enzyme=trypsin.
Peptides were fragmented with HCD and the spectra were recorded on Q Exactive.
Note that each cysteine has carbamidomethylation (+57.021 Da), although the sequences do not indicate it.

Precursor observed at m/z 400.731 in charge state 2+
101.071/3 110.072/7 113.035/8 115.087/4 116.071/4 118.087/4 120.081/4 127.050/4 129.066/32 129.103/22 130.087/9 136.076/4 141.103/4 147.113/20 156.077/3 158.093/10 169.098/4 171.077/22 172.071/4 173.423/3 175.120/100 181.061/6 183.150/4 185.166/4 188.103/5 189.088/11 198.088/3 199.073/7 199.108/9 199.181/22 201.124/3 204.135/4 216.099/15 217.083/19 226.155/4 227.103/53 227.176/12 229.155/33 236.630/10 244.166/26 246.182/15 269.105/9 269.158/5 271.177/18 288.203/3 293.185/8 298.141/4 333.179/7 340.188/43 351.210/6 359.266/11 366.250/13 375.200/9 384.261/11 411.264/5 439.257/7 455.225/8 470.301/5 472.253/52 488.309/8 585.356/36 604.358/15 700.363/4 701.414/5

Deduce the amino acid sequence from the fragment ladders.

The precursor at m/z 400.731 with charge 2+ has a neutral mass of 799.447 Da.

y series, C-terminal residue first, counted from water plus a proton (19.018):
y1 147.113: +128.095 = K
y2 246.182: +99.069 = V
y3 359.266: +113.084 = L/I
y4 488.309: +129.043 = E
y5 585.356: +97.047 = P
The gap from the last y ion to the whole peptide (MH+) is 215.10, which corresponds to a gap consistent with N + T, or Q + S

Combined: [215.10]PELVK. These steps give only the mass of each gap. Mass does not tell L from I, so L stands for either.

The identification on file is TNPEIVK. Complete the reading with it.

215.10: TN, 215.091 by calculation
Its calculated mass is 799.444 Da, and the precursor gives 799.447.

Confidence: 0.99
Peaks accounted for: 129.103 = y1-H2O | 130.087 = y1-NH3 | 147.113 = y1 | 188.103 = a2 | 198.088 = b2-H2O | 199.073 = b2-NH3 | 216.099 = b2 | 229.155 = y2-NH3 | 246.182 = y2 | 293.185 = y5^2 | 340.188 = internal-PEI | 359.266 = y3 | 439.257 = internal-PEIV | 470.301 = y4-H2O | 488.309 = y4 | 585.356 = y5